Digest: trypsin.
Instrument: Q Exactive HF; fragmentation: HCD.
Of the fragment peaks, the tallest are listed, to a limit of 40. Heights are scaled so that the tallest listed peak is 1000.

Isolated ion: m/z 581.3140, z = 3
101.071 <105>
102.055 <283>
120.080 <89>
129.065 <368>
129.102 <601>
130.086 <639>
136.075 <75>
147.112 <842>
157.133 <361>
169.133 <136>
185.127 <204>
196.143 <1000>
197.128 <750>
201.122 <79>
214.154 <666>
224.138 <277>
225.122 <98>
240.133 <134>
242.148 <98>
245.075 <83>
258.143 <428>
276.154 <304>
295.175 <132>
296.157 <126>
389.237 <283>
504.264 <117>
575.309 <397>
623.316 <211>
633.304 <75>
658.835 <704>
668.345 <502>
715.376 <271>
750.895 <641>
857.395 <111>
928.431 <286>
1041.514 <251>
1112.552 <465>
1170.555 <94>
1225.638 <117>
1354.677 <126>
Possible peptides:
1) QIALALRDEVEDLEK | 0.99
Mods: none
Formula: C75H128N20O27
Theoretical neutral mass: 1740.9258 Da
Share of listed intensity explained: 67%
Cleavages seen: 9 of 14
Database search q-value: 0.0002
Order taken from the database: Q1-I2, L6-V10
Explained peaks:
101.071 a1
102.055 immonium E
129.102 y1-H2O
130.086 y1-NH3
147.112 y1
157.133 internal IA-CO
185.127 internal IA
214.154 a2
224.138 b2-H2O
225.122 b2-NH3
242.148 b2
245.075 internal DE
258.143 y2-H2O
276.154 y2
295.175 b3-H2O
296.157 b3-NH3
389.237 y3
504.264 y4
575.309 precursor-H2O+++
623.316 y10++
633.304 y5
658.835 y11++
668.345 b12-H2O++
715.376 y12++
750.895 y13++